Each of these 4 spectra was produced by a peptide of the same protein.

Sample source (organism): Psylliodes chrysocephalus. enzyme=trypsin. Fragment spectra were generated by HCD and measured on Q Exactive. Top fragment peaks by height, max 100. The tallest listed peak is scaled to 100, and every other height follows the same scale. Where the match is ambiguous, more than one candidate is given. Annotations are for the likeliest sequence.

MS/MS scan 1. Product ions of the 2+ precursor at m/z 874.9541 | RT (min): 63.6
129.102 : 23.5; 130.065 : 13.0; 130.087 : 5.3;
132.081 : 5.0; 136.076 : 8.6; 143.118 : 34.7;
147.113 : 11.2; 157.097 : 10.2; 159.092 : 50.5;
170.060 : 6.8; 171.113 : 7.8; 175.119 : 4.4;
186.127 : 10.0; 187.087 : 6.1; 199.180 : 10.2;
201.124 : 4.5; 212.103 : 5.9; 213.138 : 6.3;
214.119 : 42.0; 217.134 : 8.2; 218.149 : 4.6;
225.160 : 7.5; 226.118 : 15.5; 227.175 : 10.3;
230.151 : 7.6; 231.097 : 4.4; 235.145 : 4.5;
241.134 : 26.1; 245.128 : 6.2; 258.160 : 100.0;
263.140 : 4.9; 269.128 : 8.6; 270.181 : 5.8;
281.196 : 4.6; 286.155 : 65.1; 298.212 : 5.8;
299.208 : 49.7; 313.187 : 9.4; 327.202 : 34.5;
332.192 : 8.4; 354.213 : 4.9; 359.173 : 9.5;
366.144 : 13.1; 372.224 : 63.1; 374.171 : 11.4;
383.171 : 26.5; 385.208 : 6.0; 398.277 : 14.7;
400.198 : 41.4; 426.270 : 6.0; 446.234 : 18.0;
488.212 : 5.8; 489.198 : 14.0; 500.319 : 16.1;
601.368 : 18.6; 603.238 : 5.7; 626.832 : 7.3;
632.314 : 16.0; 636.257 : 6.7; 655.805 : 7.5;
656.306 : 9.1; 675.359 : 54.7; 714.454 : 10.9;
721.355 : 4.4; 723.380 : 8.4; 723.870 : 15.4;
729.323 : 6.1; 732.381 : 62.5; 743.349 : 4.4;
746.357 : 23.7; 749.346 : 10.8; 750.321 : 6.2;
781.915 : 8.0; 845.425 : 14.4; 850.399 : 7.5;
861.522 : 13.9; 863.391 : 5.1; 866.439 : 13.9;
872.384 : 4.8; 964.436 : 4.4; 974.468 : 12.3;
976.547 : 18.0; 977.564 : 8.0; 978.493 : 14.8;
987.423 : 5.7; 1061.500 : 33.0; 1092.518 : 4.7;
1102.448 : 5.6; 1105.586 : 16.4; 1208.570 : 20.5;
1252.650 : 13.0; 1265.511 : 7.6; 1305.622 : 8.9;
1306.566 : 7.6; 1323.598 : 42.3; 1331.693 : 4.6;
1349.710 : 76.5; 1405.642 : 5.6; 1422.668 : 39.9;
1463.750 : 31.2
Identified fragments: {"y1-H2O": 129.10, "y1-NH3": 130.09, "y1": 147.11, "immonium W": 159.09, "int. NP": 212.10, "int. PF-CO": 217.13, "int. PQ": 226.12, "int. TK": 230.15, "int. PF": 245.13, "a2": 258.16, "b2": 286.16, "y3-H2O": 354.21, "int. NPF": 359.17, "y3": 372.22, "int. PFE": 374.17, "b3-NH3": 383.17, "b3": 400.20, "int. NPFE": 488.21, "int. PFED": 489.20, "y4": 500.32, "y5": 601.37, "y10++": 626.83, "y11++": 675.36, "y6": 714.45, "y12-H2O++": 723.38, "y12-NH3++": 723.87, "y12++": 732.38, "int. PFEDFL": 749.35, "y13++": 781.92, "y7": 861.52, "parent-NH3++": 866.44, "y8": 976.55, "y9": 1105.59, "y10": 1252.65, "y11-H2O": 1331.69, "y11": 1349.71, "y12": 1463.75}
Putative peptide: WVNPFEDFLTKPQK
Certainty: 99%
Probably mixed in: GVGIVDFSEVNWNNAK (2+, m/z 874.93): b2 157.10, b3 214.12, y2 218.15, b4 327.20, y3 332.19, b5 426.27, y4 446.23, y5 632.31, y6 746.36, y7 845.43, y8 974.47, y9 1061.50, y10 1208.57, y11 1323.60, y12 1422.67

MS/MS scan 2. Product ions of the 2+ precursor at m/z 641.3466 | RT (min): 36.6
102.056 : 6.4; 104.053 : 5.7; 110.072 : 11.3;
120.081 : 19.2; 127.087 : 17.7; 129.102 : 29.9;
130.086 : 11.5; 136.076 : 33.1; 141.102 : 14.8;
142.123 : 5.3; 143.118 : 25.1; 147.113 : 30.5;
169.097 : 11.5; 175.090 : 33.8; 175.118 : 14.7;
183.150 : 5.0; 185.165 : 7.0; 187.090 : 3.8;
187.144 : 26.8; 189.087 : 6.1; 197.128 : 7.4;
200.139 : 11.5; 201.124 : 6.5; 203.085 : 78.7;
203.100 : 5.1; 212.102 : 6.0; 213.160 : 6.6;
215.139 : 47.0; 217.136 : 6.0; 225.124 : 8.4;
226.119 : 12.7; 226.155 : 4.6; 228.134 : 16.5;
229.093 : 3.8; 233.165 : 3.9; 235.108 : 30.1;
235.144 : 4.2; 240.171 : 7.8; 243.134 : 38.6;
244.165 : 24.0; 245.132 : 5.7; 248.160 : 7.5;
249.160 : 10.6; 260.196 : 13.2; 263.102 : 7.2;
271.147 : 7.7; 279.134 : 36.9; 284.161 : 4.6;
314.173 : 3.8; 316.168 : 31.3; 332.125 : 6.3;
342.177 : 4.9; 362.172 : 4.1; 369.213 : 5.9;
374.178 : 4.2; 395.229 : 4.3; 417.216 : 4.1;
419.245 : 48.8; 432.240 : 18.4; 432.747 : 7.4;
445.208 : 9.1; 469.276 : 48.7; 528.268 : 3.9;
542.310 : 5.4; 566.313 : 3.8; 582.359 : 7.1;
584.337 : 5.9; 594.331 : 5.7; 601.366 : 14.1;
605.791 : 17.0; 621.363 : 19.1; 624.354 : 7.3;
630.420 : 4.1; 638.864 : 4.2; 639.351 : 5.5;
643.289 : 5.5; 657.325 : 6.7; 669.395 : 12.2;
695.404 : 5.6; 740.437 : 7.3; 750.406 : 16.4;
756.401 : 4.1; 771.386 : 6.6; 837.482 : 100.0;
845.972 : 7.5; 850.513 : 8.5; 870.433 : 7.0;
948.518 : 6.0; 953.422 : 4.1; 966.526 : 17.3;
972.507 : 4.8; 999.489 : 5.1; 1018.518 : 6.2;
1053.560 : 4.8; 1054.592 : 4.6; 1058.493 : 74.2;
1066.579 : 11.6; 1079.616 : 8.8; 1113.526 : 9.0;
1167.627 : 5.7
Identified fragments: {"immonium E": 102.06, "immonium M": 104.05, "y1-H2O": 129.10, "y1-NH3": 130.09, "y1": 147.11, "a2": 175.09, "b2": 203.09, "y2-H2O": 226.16, "y2": 244.17, "b3": 316.17, "int. PASL": 369.21, "a4": 417.22, "y8++": 419.25, "b4": 445.21, "y4": 469.28, "y5": 582.36, "y6": 669.40, "y7": 740.44, "y8": 837.48, "y9-H2O": 948.52, "y9": 966.53, "y10": 1079.62}
Putative peptide: AMIEPASLPQPK
Certainty: 99%

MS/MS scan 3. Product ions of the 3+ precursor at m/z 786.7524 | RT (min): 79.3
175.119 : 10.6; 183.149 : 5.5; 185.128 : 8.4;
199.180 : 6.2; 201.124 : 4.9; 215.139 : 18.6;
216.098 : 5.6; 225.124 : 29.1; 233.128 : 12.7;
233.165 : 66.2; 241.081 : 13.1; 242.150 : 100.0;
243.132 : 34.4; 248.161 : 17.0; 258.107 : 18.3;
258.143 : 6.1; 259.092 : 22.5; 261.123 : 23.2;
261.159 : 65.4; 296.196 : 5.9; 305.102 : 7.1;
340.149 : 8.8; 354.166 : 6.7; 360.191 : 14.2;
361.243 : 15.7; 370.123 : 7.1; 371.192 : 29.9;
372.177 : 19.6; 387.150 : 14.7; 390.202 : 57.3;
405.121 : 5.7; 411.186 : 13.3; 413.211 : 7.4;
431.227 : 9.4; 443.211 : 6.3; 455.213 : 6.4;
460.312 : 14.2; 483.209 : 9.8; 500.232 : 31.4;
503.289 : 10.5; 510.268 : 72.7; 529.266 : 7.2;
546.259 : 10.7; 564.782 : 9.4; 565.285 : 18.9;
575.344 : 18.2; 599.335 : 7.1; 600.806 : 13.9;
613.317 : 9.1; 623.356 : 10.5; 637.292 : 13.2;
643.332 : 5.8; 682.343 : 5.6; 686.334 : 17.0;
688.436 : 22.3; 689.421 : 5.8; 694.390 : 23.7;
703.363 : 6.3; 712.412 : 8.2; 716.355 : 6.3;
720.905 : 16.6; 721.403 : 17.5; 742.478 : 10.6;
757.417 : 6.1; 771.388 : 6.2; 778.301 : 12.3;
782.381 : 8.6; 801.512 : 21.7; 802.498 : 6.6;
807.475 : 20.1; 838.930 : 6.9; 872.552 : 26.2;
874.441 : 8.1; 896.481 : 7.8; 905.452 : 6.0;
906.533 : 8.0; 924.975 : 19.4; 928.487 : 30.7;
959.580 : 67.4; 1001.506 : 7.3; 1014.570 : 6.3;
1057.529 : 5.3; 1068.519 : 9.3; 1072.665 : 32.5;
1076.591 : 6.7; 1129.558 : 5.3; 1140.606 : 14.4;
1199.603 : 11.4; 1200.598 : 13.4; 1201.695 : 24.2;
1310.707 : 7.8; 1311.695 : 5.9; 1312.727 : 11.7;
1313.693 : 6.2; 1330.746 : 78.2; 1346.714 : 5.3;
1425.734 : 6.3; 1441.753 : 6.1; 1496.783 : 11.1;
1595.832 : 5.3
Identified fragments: {"a2": 233.17, "y2-H2O": 258.14, "b2": 261.16, "int. PYV": 360.19, "b3": 390.20, "y3": 413.21, "int. PYVA": 431.23, "b4": 503.29, "y4": 510.27, "int. PYVAD": 546.26, "y5": 623.36, "y6": 694.39, "y7": 807.48, "y17-CH4SO++": 896.48, "y8": 906.53, "y17++": 928.49, "y10": 1140.61, "y12": 1310.71, "y13": 1425.73, "y14": 1496.78, "y15": 1595.83}
Putative peptide: FLELPYVADGLSM(+15.99)VIALPHEK
Certainty: 99%
Probably mixed in: IQEELSAIIDVITK (2+, m/z 786.45): b2 242.15, y2 248.16, y3 361.24, b3 371.19, y4 460.31, b4 500.23, y5 575.34, b5 613.32, b7 771.39, y7 801.51, y9 959.58, y10 1072.67, y12 1330.75

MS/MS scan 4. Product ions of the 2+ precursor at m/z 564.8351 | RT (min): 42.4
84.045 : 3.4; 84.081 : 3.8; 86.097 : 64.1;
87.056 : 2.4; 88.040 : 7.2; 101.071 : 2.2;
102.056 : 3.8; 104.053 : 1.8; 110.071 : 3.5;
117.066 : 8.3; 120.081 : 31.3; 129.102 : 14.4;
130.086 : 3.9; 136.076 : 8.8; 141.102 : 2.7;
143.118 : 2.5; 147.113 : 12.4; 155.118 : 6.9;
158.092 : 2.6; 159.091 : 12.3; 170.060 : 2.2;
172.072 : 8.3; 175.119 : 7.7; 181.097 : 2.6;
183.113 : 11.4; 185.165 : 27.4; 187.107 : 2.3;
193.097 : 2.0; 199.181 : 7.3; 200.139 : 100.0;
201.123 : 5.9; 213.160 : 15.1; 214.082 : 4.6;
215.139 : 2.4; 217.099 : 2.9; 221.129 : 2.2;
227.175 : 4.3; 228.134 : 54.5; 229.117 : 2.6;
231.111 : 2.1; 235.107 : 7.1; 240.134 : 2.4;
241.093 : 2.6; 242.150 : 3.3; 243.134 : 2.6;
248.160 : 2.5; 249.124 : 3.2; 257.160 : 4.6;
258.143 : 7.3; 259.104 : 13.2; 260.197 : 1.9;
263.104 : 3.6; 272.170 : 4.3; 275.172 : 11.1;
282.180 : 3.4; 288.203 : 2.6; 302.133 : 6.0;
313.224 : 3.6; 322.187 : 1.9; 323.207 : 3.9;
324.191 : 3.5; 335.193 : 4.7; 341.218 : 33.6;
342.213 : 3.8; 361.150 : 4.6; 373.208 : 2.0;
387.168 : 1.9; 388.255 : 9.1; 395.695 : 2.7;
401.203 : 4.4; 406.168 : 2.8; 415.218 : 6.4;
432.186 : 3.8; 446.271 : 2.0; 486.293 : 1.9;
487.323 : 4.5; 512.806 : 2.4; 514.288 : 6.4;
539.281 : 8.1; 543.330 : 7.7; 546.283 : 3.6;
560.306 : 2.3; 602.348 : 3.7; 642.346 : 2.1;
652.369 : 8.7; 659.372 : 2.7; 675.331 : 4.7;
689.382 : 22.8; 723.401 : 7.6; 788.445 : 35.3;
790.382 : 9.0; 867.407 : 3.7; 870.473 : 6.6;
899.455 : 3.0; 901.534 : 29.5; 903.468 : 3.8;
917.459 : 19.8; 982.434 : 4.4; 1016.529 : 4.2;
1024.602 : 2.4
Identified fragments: {"immonium Q-NH3": 84.05, "immonium K-NH3": 84.08, "immonium L/I": 86.10, "a1": 87.06, "immonium D": 88.04, "immonium Q": 101.07, "y1-H2O": 129.10, "y1-NH3": 130.09, "y1": 147.11, "int. LV-CO": 185.17, "int. VS": 187.11, "int. LL-CO": 199.18, "a2": 200.14, "int. LV": 213.16, "int. LL": 227.18, "b2": 228.13, "int. IQ": 242.15, "y2-H2O": 257.16, "y2-NH3": 258.14, "y2": 275.17, "int. VSD": 302.13, "a3": 313.22, "b3-H2O": 323.21, "b3-NH3": 324.19, "b3": 341.22, "y3": 388.26, "int. VSDV": 401.20, "int. LVSD": 415.22, "y4": 487.32, "y5": 602.35, "b6": 642.35, "y6": 689.38, "b7-H2O": 723.40, "y7": 788.45, "y8": 901.53}
Putative peptide: NLLVSDVIQK
Certainty: 99%

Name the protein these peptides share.
Serpin domain-containing protein (PSYICH_LOCUS8965, A0A9P0GFL0).

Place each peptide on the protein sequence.
WVNPFEDFLTKPQK (193-206), FLELPYVADGLSMVIALPHEK (238-258), NLLVSDVIQK (325-334), AMIEPASLPQPK (358-369).

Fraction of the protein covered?
They account for 57 of the protein's 397 residues (14%).